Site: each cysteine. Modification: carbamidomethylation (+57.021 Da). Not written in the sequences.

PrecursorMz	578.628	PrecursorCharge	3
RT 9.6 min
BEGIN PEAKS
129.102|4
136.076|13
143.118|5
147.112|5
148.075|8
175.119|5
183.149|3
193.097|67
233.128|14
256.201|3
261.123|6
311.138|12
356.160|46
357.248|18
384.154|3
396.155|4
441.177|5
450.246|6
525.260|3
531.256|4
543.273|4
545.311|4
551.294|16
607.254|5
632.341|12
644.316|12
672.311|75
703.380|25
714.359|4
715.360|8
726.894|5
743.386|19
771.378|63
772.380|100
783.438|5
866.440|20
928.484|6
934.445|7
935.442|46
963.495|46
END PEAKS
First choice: RPMASEVPYASGMPIK (firm, 99%)
PTMs: none
Elemental formula: C76H124N20O22S2
Cleavages seen: 9 of 15
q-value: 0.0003
Order taken from the database: R1-S5, G12-M13, P14-I15
Peak labels:
129.102 y(1)-H2O
136.076 Imm-Y
147.112 y(1)
233.128 int. PY-CO
261.123 int. PY
357.248 y(3)
525.260 b(5)-H2O
543.273 b(5)
545.311 y(5)
607.254 int. PYASGM
632.341 y(6)
644.316 a(6)
672.311 b(6)
703.380 y(7)
743.386 a(7)
771.378 b(7)
866.440 y(8)
963.495 y(9)

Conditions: The protease here was trypsin. MS used: Orbitrap Fusion Lumos.